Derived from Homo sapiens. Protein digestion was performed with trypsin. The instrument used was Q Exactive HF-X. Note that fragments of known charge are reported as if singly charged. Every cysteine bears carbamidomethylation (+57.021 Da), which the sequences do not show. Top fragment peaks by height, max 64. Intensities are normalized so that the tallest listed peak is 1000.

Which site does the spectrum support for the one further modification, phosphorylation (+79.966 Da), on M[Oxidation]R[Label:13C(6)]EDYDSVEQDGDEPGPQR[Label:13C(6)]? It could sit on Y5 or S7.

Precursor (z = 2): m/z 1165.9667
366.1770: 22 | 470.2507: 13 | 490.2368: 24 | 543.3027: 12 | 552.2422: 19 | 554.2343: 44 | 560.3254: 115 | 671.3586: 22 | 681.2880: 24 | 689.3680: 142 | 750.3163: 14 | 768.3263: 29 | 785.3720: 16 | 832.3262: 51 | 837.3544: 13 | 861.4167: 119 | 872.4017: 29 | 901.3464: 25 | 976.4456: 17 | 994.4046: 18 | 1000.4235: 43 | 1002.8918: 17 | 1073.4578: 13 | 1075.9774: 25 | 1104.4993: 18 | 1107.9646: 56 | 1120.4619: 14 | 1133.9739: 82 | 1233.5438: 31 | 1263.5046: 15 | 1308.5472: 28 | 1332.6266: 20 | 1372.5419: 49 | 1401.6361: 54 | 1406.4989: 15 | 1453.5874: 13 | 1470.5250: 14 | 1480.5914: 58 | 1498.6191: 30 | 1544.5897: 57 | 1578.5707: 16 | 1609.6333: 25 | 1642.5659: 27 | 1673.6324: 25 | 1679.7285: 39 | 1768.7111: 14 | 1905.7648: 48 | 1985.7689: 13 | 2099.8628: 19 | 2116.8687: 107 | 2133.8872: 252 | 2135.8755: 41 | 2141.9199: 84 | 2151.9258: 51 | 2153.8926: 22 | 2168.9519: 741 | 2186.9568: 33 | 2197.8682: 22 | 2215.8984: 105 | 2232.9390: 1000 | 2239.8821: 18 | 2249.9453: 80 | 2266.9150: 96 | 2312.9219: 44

It is on S7, making the peptide M[Oxidation]R[Label:13C(6)]EDYDS[Phospho]VEQDGDEPGPQR[Label:13C(6)]. Evidence: y13^2 at 750.3163 and b6 at 832.3262. Fits S7. Does not fit Y5.

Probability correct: 99%
Peak annotations: 490.2368 = b4-CH4SO; 543.3027 = y5-NH3; 554.2343 = b4; 560.3254 = y5; 671.3586 = y6-H2O; 689.3680 = y6; 750.3163 = y13^2; 768.3263 = b6-CH4SO; 832.3262 = b6; 861.4167 = y8; 901.3464 = b7-H3PO4; 976.4456 = y9; 1000.4235 = b8-H3PO4; 1104.4993 = y10; 1133.9739 = precursor-CH4SO^2; 1233.5438 = y11; 1332.6266 = y12; 1372.5419 = b11-H3PO4; 1401.6361 = y13-H3PO4; 1470.5250 = b11; 1544.5897 = b13-H3PO4; 1578.5707 = b13-CH4SO; 1642.5659 = b13; 1673.6324 = b14-H3PO4; 1679.7285 = y15-H3PO4